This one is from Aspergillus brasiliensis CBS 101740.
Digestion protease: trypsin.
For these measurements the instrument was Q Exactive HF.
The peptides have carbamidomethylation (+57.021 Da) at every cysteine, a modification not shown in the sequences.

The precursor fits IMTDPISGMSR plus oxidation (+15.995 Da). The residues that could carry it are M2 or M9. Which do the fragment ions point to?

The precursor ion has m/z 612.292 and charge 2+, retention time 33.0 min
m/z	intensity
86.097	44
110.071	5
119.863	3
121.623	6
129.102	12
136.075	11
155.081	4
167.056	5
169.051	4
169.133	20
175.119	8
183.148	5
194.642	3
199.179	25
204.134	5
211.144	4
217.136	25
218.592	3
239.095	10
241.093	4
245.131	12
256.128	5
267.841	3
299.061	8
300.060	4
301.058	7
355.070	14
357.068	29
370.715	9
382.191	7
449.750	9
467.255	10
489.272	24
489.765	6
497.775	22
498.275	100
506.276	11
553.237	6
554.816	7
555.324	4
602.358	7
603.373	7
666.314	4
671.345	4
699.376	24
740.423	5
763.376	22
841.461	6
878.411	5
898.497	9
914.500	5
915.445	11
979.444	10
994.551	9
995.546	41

Checked against b2 at 245.131, y7 at 763.376 and y9 at 979.444: M9 fits, no fit for M2. Modification site M9, peptide IMTDPISGM[Oxidation]SR.

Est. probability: 99%
Annotation:
mz,ion
175.119,y1
553.237,y5
666.314,y6
763.376,y7
382.191,y7(2+)
878.411,y8
979.444,y9
245.131,b2
671.345,b6
699.376,y7-64
915.445,y9-64
217.136,a2
86.097,imm. L/I